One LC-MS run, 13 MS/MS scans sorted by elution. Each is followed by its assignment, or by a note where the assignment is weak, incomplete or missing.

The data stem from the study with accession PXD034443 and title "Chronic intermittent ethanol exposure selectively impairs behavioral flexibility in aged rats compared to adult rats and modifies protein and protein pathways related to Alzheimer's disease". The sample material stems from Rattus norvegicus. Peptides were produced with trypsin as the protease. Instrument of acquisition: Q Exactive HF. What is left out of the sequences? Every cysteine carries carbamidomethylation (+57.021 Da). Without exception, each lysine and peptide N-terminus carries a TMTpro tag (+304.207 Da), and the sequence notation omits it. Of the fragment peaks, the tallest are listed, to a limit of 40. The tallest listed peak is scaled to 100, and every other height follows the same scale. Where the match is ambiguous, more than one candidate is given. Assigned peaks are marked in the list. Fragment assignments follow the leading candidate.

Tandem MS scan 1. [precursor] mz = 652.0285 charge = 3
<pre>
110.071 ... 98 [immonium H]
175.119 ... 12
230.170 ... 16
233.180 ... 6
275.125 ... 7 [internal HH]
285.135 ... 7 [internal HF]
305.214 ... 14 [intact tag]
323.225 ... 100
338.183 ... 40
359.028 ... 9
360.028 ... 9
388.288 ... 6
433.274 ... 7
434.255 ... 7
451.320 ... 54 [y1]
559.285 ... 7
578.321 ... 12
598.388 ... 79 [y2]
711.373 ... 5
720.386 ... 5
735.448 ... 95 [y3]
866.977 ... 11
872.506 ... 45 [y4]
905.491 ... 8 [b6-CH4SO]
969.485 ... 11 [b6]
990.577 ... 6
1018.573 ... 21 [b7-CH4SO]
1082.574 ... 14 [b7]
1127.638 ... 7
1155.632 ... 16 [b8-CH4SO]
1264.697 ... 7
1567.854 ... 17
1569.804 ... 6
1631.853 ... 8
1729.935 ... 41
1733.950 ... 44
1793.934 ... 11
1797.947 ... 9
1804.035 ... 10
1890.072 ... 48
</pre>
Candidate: TSM[Oxidation]ESLIHHFK (confidence 0.99)
Calculated mass: 1953.0639 Da
Matched intensity: 50%
Backbone bonds with an ion: 5 of 10
Precursor neutral mass: 1953.064 Da

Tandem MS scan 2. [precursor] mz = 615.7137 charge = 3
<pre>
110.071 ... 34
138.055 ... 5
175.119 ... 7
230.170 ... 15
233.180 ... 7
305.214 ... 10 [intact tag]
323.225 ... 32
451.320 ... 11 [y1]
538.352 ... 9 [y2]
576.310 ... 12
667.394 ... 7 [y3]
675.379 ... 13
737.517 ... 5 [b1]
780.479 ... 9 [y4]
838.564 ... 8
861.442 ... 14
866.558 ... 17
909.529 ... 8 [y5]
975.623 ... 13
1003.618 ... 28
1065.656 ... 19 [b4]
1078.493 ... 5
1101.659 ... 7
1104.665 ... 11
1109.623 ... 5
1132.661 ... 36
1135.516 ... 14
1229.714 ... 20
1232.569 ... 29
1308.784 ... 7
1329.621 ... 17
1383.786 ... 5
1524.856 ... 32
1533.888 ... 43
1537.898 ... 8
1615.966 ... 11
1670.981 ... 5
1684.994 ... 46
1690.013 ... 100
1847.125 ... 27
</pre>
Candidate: KQAEIESK (confidence 0.90)
Calculated mass: 1844.1189 Da
Matched intensity: 11%
Backbone bonds with an ion: 6 of 7
Precursor neutral mass: 1844.119 Da

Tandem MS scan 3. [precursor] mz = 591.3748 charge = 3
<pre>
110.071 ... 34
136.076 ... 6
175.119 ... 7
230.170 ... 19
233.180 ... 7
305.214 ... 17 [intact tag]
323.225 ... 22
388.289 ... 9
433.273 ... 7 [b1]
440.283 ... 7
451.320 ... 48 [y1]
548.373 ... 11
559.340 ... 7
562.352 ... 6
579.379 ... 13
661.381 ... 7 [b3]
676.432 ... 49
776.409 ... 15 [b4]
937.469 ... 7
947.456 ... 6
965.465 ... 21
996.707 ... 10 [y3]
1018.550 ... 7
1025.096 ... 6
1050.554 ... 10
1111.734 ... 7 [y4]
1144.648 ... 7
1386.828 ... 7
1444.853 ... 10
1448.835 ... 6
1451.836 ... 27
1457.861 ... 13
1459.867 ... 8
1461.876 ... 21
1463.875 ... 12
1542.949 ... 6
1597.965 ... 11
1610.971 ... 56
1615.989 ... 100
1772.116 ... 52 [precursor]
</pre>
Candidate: QIDDLKK (confidence 0.90)
Calculated mass: 1771.1025 Da
Matched intensity: 23%
Backbone bonds with an ion: 4 of 6
Precursor neutral mass: 1771.103 Da

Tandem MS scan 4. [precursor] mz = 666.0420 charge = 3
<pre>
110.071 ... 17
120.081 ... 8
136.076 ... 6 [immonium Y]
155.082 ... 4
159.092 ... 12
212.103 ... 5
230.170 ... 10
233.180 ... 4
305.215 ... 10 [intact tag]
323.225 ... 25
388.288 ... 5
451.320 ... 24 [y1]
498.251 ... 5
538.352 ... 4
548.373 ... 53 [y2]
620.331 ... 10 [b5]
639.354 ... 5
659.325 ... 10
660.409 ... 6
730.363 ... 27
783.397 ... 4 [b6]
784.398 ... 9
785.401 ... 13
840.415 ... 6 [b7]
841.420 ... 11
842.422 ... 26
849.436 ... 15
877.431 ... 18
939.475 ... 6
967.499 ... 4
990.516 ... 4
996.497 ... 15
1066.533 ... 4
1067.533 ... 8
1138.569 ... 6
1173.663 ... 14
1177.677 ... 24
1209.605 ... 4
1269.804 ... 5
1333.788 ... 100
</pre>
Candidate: GSGGGYGPGAAALQPK (confidence 0.90)
Calculated mass: 1995.1035 Da
Matched intensity: 21%
Backbone bonds with an ion: 5 of 15
Precursor neutral mass: 1995.104 Da

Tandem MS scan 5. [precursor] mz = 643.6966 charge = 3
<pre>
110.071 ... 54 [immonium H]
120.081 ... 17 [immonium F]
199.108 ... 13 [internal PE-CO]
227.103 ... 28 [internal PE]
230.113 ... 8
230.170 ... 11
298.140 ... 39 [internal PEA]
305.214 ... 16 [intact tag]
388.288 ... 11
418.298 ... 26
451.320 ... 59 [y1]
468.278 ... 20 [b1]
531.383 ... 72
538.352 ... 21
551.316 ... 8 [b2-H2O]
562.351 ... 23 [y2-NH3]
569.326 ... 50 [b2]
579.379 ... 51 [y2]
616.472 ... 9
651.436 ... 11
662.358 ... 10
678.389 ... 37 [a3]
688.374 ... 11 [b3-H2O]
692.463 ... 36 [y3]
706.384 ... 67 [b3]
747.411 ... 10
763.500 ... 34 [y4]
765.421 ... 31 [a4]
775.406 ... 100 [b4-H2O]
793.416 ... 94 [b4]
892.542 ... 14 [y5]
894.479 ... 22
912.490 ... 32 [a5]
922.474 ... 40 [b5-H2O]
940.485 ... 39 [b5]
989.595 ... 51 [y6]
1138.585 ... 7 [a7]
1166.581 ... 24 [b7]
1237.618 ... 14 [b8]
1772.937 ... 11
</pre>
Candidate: YTHSFPEALQK (confidence 0.99)
Calculated mass: 1928.0653 Da
Matched intensity: 82%
Backbone bonds with an ion: 10 of 10
Precursor neutral mass: 1928.068 Da

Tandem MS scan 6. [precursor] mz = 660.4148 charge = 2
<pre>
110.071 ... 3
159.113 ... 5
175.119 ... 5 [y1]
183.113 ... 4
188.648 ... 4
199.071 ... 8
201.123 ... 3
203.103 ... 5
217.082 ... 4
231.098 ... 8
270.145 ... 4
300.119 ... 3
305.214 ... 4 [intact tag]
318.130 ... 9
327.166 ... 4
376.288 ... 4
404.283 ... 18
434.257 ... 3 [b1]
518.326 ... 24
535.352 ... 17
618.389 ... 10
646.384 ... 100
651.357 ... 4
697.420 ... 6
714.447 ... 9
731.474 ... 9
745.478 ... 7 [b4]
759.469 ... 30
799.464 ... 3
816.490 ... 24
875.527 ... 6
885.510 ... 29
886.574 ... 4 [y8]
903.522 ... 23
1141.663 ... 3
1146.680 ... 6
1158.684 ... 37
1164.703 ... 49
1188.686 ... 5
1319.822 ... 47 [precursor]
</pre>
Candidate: EVLVLTSVR (confidence 0.90)
Calculated mass: 1318.8145 Da
Matched intensity: 13%
Backbone bonds with an ion: 3 of 8
Precursor neutral mass: 1318.815 Da

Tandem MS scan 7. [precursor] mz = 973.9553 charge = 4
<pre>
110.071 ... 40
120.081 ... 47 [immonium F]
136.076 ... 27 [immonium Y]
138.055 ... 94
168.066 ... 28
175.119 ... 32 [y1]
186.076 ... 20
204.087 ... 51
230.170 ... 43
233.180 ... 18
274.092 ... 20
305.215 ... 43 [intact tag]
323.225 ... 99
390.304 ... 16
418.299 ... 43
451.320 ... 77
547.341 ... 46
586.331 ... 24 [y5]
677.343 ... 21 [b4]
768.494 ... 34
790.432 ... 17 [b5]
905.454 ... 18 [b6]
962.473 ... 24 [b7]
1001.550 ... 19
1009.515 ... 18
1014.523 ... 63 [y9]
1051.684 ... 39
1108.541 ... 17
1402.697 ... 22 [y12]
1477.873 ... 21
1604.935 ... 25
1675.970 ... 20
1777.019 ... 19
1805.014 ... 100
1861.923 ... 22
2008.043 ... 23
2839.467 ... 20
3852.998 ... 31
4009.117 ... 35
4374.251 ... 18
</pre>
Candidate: GGEELDGFEGEASSTSMISGASSPYQPTTEPVSQR (confidence 0.60)
Precursor neutral mass: 3891.792 Da

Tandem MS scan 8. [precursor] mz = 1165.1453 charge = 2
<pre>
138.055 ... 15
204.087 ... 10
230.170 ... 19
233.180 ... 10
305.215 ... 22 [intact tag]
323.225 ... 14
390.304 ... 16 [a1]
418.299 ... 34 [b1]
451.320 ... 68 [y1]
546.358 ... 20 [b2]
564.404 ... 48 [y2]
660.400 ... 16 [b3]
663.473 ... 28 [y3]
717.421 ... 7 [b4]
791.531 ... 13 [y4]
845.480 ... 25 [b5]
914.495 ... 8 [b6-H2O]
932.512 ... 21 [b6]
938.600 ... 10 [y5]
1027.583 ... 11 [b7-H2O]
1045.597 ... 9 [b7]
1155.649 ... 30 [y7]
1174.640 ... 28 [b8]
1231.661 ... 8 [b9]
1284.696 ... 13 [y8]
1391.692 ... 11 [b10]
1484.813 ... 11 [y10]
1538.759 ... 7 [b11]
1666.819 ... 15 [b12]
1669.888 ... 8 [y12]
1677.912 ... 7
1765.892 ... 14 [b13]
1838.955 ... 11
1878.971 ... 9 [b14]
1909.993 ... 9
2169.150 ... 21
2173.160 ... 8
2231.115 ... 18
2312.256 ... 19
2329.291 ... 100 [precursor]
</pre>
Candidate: IQNGQSLEGCFQVIK (confidence 0.99)
Calculated mass: 2328.2757 Da
Matched intensity: 79%
Backbone bonds with an ion: 14 of 14
Precursor neutral mass: 2328.276 Da

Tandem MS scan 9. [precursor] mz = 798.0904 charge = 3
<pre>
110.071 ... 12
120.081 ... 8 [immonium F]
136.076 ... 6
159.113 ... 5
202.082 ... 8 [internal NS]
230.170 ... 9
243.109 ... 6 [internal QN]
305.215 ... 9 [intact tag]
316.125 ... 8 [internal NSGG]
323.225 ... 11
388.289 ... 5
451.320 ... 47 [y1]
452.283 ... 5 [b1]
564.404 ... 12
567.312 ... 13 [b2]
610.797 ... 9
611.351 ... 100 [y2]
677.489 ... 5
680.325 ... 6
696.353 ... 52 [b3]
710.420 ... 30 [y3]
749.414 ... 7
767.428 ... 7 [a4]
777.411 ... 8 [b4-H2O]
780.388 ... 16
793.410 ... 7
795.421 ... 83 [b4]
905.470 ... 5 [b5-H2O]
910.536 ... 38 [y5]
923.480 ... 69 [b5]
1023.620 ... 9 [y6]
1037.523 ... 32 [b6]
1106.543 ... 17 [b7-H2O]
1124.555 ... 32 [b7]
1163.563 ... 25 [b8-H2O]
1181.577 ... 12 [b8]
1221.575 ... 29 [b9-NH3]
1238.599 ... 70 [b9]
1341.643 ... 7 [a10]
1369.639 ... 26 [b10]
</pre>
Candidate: FDEVQNSGGMILSVCK (confidence 0.99)
Calculated mass: 2391.2423 Da
Matched intensity: 87%
Backbone bonds with an ion: 14 of 15
Precursor neutral mass: 2391.249 Da

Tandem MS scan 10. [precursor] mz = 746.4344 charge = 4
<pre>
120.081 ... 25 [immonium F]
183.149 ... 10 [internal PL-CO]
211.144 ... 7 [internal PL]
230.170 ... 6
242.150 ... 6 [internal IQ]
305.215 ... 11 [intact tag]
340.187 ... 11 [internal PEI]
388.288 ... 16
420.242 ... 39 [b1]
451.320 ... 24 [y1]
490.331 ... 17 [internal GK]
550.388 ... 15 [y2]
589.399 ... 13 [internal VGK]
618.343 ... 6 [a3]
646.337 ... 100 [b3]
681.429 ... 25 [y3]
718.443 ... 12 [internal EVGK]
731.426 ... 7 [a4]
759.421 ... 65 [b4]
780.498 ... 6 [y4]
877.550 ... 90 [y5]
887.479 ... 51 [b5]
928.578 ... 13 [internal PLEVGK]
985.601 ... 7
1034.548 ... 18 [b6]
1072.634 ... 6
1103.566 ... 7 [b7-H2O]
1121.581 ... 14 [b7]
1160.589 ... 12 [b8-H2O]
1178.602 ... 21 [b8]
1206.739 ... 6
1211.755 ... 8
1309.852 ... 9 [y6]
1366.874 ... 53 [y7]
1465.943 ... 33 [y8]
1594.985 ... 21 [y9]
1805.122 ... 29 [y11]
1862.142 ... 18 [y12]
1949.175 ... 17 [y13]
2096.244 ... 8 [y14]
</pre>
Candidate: DPEIQFSGPLEVGKPVMVK (confidence 0.99)
Calculated mass: 2981.7082 Da
Matched intensity: 94%
Backbone bonds with an ion: 16 of 18
Precursor neutral mass: 2981.708 Da

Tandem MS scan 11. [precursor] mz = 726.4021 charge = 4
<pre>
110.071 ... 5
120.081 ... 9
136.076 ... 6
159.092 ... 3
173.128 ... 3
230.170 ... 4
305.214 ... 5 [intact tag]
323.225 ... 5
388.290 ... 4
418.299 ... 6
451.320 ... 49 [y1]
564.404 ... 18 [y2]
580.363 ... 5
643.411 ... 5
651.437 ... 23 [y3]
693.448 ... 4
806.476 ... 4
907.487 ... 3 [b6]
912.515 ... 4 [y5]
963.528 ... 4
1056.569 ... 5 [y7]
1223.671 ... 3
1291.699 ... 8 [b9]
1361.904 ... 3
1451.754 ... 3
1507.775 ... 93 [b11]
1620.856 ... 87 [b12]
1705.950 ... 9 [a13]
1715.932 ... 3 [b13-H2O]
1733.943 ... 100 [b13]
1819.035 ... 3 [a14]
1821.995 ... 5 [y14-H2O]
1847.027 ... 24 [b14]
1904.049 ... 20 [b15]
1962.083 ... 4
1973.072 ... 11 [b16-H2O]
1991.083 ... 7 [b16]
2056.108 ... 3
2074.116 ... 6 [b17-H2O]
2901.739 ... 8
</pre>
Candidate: TVMVGDRLDTDILLGSTCSLK (confidence 0.99)
Calculated mass: 2901.5801 Da
Matched intensity: 84%
Backbone bonds with an ion: 11 of 20
Precursor neutral mass: 2901.579 Da

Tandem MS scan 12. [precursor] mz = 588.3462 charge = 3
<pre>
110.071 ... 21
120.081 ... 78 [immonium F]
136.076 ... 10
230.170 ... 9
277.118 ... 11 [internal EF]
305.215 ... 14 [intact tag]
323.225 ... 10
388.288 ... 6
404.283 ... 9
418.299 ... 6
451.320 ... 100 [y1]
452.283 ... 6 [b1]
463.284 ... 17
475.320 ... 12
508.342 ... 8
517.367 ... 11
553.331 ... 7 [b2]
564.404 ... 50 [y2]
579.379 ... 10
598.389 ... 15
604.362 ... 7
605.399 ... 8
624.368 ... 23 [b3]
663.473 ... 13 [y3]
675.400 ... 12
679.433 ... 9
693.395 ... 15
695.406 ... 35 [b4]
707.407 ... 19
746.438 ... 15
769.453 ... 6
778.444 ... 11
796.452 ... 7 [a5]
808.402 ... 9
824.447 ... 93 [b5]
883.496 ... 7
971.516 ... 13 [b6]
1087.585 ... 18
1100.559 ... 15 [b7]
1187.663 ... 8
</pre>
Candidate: FTAAEFEVLK (confidence 0.99)
Calculated mass: 1762.0162 Da
Matched intensity: 62%
Backbone bonds with an ion: 9 of 9
Precursor neutral mass: 1762.017 Da

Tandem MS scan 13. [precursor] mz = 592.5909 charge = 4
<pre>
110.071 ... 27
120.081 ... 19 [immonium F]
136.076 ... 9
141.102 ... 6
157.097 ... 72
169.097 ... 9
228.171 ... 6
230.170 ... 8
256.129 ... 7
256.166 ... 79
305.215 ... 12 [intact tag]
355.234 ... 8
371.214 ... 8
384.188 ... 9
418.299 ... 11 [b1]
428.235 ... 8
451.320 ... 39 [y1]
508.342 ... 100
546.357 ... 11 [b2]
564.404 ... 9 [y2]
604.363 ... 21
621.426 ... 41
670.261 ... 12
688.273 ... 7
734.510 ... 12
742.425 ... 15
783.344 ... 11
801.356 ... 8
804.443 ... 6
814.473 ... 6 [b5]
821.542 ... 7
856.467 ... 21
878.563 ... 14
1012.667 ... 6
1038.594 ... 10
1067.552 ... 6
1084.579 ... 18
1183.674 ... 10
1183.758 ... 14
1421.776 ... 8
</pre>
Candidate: IQPGNPSFTDLELSLK (confidence 0.90)
Calculated mass: 2366.3343 Da
Matched intensity: 15%
Backbone bonds with an ion: 5 of 15
Precursor neutral mass: 2366.334 Da